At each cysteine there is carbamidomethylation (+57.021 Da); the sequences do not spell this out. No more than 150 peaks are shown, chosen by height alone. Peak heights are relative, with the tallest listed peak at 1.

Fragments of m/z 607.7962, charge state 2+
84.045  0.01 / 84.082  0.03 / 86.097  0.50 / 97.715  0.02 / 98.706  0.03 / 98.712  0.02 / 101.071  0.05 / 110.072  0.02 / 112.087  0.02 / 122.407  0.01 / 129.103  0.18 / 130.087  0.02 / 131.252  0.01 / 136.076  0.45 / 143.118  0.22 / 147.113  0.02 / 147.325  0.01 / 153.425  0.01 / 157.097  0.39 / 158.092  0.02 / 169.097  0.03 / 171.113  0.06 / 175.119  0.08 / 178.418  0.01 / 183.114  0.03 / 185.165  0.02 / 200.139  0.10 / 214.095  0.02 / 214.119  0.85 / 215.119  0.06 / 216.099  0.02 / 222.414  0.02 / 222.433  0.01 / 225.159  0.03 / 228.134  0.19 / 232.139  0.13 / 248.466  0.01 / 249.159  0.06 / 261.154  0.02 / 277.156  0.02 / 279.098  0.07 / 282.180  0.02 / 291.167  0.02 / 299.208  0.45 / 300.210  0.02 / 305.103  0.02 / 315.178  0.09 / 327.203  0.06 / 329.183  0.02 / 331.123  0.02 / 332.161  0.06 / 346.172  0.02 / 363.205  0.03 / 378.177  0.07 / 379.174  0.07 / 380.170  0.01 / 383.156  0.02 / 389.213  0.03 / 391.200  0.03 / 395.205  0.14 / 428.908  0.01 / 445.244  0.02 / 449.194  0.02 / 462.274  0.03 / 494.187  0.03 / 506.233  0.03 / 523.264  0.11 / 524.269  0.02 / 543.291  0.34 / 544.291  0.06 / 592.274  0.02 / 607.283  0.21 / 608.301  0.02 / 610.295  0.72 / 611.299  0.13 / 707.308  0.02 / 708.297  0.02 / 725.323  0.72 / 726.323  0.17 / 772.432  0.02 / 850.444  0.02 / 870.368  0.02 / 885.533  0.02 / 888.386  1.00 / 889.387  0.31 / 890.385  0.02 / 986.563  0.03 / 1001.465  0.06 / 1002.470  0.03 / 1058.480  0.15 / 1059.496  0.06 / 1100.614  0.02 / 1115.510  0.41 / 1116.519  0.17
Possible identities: {"VGGLYDSQYGR": "99%"}
Mods: none | Molecular formula: C53H79N15O18 | Explained intensity: 80% | Protein match: CipC-like antibiotic response protein (SMACR_04397, A0A8S8ZT46) | Position in protein: 138-148 | Organism: Sordaria macrospora | Observed mass: 1213.578 Da
Ions assigned: 84.045: Q-NH3 immonium, 86.097: L/I immonium, 101.071: Q immonium, 112.087: R-NH3 immonium, 129.103: a2, 136.076: Y immonium, 143.118: GL-CO internal, 157.097: b2, 158.092: y1-NH3, 171.113: GL internal, 175.119: y1, 214.119: b3, 216.099: SQ internal, 228.134: GGL internal, 232.139: y2, 249.159: LY-CO internal, 277.156: LY internal, 279.098: YD internal, 299.208: a4, 300.210: a4 iso1, 327.203: b4, 331.123: DSQ internal, 378.177: y3-NH3, 391.200: GGLY internal, 395.205: y3, 494.187: YDSQ internal, 506.233: y4-NH3, 523.264: y4, 524.269: y4 iso1, 610.295: y5, 611.299: y5 iso1, 707.308: y6-H2O, 708.297: y6-NH3, 725.323: y6, 726.323: y6 iso1, 870.368: y7-H2O, 888.386: y7, 889.387: y7 iso1, 890.385: y7 iso2, 1001.465: y8, 1002.470: y8 iso1, 1115.510: y10, 1116.519: y10 iso1

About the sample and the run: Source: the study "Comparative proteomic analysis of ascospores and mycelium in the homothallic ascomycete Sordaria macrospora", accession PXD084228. The biological source of the sample is Sordaria macrospora. Sample conditions: genotype: wild type; medium: SWG medium. Proteolytic enzyme: trypsin. MS2 spectra: HCD, acquired on Q Exactive HF.